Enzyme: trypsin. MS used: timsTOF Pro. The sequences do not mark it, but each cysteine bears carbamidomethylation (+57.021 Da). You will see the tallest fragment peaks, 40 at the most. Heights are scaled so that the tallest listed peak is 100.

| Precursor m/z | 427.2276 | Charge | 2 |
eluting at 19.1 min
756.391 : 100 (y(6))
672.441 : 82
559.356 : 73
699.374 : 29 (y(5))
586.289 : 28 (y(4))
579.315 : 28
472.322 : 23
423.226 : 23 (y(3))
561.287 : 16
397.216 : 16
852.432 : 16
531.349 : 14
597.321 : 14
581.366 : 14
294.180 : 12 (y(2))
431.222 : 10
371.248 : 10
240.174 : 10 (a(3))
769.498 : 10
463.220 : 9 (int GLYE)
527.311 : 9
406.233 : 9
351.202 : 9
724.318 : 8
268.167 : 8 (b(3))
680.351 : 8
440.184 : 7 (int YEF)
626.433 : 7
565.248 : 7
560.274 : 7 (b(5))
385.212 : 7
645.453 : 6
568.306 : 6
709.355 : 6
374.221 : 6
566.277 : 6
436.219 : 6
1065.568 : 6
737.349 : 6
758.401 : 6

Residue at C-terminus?
K, lysine.

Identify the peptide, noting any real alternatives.
PGLYEFK (99%)

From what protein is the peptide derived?
Dyslexia-associated protein KIAA0319-like protein (Kiaa0319l, Q8K135), residues 373 to 379; number of other genes with the same peptide: 1.

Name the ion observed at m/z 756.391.
Ion: y(6). m/z: 756.391. Corresponds to the last 6 residues (GLYEFK), charge 1+.

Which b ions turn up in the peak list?
b3 and b5.